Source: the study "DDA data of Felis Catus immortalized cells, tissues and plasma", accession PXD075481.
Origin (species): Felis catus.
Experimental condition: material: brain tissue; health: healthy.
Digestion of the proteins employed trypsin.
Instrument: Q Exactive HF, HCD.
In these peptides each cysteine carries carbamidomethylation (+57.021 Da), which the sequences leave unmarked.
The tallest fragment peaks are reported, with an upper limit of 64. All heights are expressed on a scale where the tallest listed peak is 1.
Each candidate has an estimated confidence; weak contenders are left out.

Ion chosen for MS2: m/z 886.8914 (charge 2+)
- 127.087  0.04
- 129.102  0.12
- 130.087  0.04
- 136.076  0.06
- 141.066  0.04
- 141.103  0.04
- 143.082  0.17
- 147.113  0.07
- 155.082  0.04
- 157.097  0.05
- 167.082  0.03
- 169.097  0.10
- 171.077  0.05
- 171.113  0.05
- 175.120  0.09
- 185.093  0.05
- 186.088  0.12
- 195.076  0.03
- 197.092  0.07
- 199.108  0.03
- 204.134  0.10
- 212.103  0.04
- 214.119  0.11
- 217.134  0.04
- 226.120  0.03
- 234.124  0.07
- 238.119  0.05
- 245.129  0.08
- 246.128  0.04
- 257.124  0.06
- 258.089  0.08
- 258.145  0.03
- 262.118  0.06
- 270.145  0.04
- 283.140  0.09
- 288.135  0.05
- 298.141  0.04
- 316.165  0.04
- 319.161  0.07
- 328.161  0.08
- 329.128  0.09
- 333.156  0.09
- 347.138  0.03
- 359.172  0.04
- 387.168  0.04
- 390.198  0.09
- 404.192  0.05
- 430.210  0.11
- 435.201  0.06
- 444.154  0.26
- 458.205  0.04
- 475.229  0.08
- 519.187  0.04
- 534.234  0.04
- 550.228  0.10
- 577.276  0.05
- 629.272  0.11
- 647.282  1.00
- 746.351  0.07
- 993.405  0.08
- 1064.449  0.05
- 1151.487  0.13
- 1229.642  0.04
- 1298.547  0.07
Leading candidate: AAANFFSASCVPCADGK, high, 99%
Mods: only the fixed ones | Chemical formula: C75H113N21O25S2 | Monoisotopic mass: 1771.7658 Da | Precursor mass error: +1.4 ppm | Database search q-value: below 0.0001 | From protein: Lactotransferrin (LTF, A0ABI7ZHK1) | Residues: 167-183 | Measured neutral mass: 1771.768 Da
Peak labels:
- 127.087  0.04 <?>
- 129.102  0.12 <y1-H2O>
- 130.087  0.04 <y1-NH3>
- 136.076  0.06 <?>
- 141.066  0.04 <?>
- 141.103  0.04 <?>
- 143.082  0.17 <b2>
- 147.113  0.07 <y1>
- 155.082  0.04 <?>
- 157.097  0.05 <?>
- 167.082  0.03 <?>
- 169.097  0.10 <?>
- 171.077  0.05 <?>
- 171.113  0.05 <?>
- 175.120  0.09 <?>
- 185.093  0.05 <?>
- 186.088  0.12 <int. AN>
- 195.076  0.03 <?>
- 197.092  0.07 <?>
- 199.108  0.03 <?>
- 204.134  0.10 <y2>
- 212.103  0.04 <?>
- 214.119  0.11 <b3>
- 217.134  0.04 <?>
- 226.120  0.03 <?>
- 234.124  0.07 <int. NF-CO>
- 238.119  0.05 <?>
- 245.129  0.08 <?>
- 246.128  0.04 <?>
- 257.124  0.06 <int. AAN>
- 258.089  0.08 <int. PC>
- 258.145  0.03 <?>
- 262.118  0.06 <int. NF>
- 270.145  0.04 <?>
- 283.140  0.09 <?>
- 288.135  0.05 <?>
- 298.141  0.04 <?>
- 316.165  0.04 <?>
- 319.161  0.07 <y3>
- 328.161  0.08 <b4>
- 329.128  0.09 <int. PCA>
- 333.156  0.09 <int. ANF>
- 347.138  0.03 <int. SCV>
- 359.172  0.04 <?>
- 387.168  0.04 <?>
- 390.198  0.09 <y4>
- 404.192  0.05 <int. AANF>
- 430.210  0.11 <?>
- 435.201  0.06 <?>
- 444.154  0.26 <int. PCAD>
- 458.205  0.04 <b5-NH3>
- 475.229  0.08 <b5>
- 519.187  0.04 <?>
- 534.234  0.04 <?>
- 550.228  0.10 <y5>
- 577.276  0.05 <?>
- 629.272  0.11 <y6-H2O>
- 647.282  1.00 <y6>
- 746.351  0.07 <y7>
- 993.405  0.08 <y9>
- 1064.449  0.05 <y10>
- 1151.487  0.13 <y11>
- 1229.642  0.04 <?>
- 1298.547  0.07 <y12>